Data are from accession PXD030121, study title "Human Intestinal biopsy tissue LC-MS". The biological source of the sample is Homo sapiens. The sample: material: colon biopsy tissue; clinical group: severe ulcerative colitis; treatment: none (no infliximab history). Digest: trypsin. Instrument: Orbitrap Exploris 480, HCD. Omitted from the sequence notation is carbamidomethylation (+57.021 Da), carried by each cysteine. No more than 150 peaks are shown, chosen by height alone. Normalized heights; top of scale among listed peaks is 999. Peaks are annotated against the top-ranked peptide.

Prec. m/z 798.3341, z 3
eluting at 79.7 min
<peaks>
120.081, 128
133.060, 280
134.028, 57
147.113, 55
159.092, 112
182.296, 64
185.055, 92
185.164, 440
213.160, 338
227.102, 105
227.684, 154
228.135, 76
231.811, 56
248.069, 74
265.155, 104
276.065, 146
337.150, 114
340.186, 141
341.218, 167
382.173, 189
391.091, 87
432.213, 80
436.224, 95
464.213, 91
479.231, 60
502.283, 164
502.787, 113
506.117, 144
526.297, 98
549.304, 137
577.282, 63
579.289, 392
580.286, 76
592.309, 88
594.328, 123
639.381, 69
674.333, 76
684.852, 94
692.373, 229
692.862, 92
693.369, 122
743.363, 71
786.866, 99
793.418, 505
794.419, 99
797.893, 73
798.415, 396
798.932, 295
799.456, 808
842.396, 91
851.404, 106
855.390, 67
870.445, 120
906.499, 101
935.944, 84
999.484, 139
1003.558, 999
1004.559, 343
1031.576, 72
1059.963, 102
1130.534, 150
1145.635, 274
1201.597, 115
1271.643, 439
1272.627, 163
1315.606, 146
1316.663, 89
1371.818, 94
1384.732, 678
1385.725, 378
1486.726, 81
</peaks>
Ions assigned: y1 +K 147.113 | y4 +HLE 526.297 | y5 +L 639.381 | y7 +CA 870.445 | y8 +E 999.484 | y9 +M 1130.534 | y11 +NA 1315.606 | y13++ +GL 743.363 | y14++ +S 786.866 | y15++ +E 851.404 | b2 +DC 276.065 | b3 +D 391.091 | b4 +D 506.117 | y15-H2O++ 842.396 | a2 248.069 | immonium W 159.092
Candidates: {"DCDDWESGLNAMECALHLEK": "99%"}
Mods: only the fixed ones
Formula: C98H149N27O37S3
Monoisotopic mass: 2391.9770 Da
Matched intensity: 14%
Cleavages seen: 13 of 19
Source protein: Ferritin heavy chain (FTH1, P02794)
Location: 90-109
Specificity: one end was not made by the enzyme
Order not fixed by the main ion series: D1-C2, G8-L9, N10-A11, C14-A15, H17-E19